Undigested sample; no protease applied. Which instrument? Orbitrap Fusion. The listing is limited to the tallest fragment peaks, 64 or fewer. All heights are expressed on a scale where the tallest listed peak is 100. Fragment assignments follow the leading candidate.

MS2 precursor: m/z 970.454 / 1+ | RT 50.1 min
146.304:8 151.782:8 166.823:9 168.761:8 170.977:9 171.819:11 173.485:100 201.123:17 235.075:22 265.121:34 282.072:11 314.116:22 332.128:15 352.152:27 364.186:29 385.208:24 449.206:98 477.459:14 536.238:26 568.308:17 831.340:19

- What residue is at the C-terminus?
  V = valine.

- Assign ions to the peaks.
  - y2, 265.12
- y3, 352.15
- y4, 449.21
- y5, 536.24
- b2, 201.12
- b3, 364.19
- y4-CH4SO, 385.21
- internal SM(ox), 235.08
- internal PSM(ox)-H2O, 314.12
- internal PSM(ox), 332.13

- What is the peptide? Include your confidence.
  SLYASPSM(ox)V [99%]

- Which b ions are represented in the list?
  b2 and b3.

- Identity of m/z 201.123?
  Peak at m/z 201.123, assigned b2: the first 2 residues (SL), charge 1+.

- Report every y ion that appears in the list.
  y2, y3, y4 and y5.

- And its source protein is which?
  Serine/threonine-protein kinase/endoribonuclease IRE1 (ERN1, O75460), residues 292 to 300.